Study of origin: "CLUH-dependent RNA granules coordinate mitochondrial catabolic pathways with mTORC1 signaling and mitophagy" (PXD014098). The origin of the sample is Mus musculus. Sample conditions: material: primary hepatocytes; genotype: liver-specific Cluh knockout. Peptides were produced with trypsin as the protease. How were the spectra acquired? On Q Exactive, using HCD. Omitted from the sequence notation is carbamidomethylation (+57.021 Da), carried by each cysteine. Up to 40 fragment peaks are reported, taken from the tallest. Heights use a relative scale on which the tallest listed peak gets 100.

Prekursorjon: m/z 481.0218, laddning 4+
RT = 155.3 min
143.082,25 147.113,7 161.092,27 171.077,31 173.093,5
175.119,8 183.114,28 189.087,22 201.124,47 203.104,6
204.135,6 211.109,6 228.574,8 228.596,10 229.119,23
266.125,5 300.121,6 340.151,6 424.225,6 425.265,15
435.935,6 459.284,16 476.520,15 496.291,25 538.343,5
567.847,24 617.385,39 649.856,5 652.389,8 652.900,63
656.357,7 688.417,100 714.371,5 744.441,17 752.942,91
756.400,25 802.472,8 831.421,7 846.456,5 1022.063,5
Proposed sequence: STEVEAAVNRLVNLHLR
Reliability: 0.99
Modified residues: none
Theoretical neutral mass: 1920.0541 Da
Precursor mass error: +2.1 ppm
Backbone bonds with an ion: 11 of 16
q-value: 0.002
Cleavage: one end was not made by the enzyme
Stretches of unproven order: S1-T2, N9-V12, H15-L16
Peak annotations:
143.082: int. AA
161.092: a2
171.077: b2-H2O
175.119: y1
189.087: b2
201.124: int. EV-CO
211.109: int. EV-H2O
229.119: int. EV
300.121: b3-H2O
425.265: y3
459.284: y12+++
476.520: precursor-H2O++++
538.343: y4
567.847: y9++
617.385: y10++
652.389: y5
652.900: y11++
688.417: y12++
752.942: y13++
802.472: y14++